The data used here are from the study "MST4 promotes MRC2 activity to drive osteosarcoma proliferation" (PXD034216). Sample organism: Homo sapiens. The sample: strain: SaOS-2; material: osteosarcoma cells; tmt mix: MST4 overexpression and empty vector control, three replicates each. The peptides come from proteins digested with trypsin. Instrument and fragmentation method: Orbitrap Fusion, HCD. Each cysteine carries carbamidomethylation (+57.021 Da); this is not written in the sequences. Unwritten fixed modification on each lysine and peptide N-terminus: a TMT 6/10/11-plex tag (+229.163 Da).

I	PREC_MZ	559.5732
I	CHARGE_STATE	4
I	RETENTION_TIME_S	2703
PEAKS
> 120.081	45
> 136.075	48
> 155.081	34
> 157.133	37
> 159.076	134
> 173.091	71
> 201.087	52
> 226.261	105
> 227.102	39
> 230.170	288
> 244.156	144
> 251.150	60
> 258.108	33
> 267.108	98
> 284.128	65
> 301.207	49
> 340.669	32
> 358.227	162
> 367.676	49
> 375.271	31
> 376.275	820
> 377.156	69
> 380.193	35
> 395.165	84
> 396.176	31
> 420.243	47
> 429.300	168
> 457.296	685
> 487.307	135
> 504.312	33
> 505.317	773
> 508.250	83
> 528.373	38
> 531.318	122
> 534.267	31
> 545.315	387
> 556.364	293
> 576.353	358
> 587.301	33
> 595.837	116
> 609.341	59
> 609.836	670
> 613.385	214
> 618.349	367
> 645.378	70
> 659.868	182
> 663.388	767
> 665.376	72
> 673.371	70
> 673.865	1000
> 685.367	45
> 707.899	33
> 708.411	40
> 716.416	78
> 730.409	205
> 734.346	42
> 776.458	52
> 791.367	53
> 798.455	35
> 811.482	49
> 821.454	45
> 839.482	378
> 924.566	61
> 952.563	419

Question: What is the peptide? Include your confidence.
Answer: AGVVGPELHEQLLSAEK - very high, 99%

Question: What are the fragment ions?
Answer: 376.28: y1 | 505.32: y2 | 576.35: y3 | 663.39: y4 | 301.21: b1 | 358.23: b2 | 457.30: b3 | 556.36: b4 | 613.39: b5 | 839.48: b7 | 952.56: b8 | 545.32: b9++ | 609.84: b10++ | 673.87: b11++ | 730.41: b12++ | 487.31: y2-H2O | 244.16: y2-H2O++ | 645.38: y4-H2O | 821.45: b14-H2O++ | 429.30: a3 | 528.37: a4 | 811.48: a7 | 924.57: a8 | 155.08: GP internal | 159.08: SA internal | 173.09: AE-CO internal | 201.09: AE internal | 227.10: PE internal | 251.15: LH internal | 258.11: EQ internal | 267.11: HE internal | 377.16: HEQ-H2O internal | 380.19: ELH internal | 395.17: HEQ internal | 508.25: LHEQ internal | 734.35: PELHEQ internal | 230.17: cleaved tag

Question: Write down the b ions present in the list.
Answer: b1, b2, b3, b4, b5, b7, b8, b9, b10, b11 and b12.